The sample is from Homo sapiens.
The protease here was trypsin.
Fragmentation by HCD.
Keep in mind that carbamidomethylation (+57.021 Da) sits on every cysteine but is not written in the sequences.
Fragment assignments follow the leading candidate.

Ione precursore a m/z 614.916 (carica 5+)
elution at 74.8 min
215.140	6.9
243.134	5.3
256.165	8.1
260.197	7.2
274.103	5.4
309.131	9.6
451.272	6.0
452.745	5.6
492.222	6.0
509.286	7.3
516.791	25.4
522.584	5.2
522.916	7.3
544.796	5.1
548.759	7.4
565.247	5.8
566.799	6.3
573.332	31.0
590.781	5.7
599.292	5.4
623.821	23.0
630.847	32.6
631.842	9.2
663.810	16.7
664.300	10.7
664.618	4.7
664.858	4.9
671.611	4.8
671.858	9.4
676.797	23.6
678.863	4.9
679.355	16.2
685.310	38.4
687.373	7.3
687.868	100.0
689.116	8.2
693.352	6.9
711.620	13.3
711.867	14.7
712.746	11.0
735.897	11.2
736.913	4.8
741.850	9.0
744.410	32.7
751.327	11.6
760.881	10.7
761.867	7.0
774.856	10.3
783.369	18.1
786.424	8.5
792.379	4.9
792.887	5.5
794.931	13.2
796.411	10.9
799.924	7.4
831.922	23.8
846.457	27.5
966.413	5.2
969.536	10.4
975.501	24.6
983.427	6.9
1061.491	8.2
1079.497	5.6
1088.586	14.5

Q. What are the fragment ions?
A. y12(2+) = 687.868, b12(2+) = 685.310, y13(2+) = 744.410, y11(2+) = 630.847, y10(2+) = 573.332, y9(2+) = 516.791, b26(3+) = 975.501, b12-17(2+) = 676.797, b14-18(2+) = 783.369, y12-17(2+) = 679.355, y14(2+) = 794.931, y13-17(2+) = 735.897, b2 = 309.131, b13(2+) = 741.850, y14-17(2+) = 786.424, b9(2+) = 548.759, b8 = 983.427, int. LT = 215.140, y8(2+) = 451.272, b8(2+) = 492.222, b10-17(2+) = 590.781, b9-17 = 1079.497, b14(2+) iso1 = 792.887, b10(2+) = 599.292, int. TGD = 274.103, b8-17 = 966.413, b14(2+) = 792.379, y12-18(2+) = 678.863

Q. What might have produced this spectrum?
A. (carb)-HQPDHPDLLTGDLTLNDIMTRVNAGRK (confidence 99%)

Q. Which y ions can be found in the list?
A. y8, y9, y10, y11, y12, y13 and y14.